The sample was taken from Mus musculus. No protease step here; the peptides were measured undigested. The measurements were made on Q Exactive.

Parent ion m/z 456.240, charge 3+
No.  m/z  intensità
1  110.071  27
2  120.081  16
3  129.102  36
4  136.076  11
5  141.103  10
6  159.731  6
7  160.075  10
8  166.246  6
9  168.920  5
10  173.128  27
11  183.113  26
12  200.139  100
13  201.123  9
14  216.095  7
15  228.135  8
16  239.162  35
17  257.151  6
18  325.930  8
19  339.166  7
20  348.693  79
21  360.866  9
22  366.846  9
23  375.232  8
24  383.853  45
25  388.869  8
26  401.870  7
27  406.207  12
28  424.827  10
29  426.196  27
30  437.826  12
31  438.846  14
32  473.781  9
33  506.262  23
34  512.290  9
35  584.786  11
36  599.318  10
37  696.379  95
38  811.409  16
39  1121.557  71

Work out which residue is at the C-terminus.
Serine, symbol S.

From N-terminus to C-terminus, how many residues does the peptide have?
Peptide length = 12 residues.

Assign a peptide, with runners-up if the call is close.
NLQSLDPSHRIS
Confidence in the match: 0.99

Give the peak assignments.
200.14 [a2], 696.38 [y6], 348.69 [y6++], 1121.56 [y10-H2O], 110.07 [imm H], 426.20 [b4-NH3], 506.26 [y9++], 811.41 [y7], 406.21 [y7++], 599.32 [y5], 201.12 [y2-H2O], 512.29 [y4], 375.23 [y3], 228.14 [b2], 339.17 [b3-NH3]

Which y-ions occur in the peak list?
y3, y4, y5, y6, y7 and y9.

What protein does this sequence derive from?
Cholecystokinin (Cck, P09240), residues 82 to 93.

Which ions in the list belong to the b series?
b2.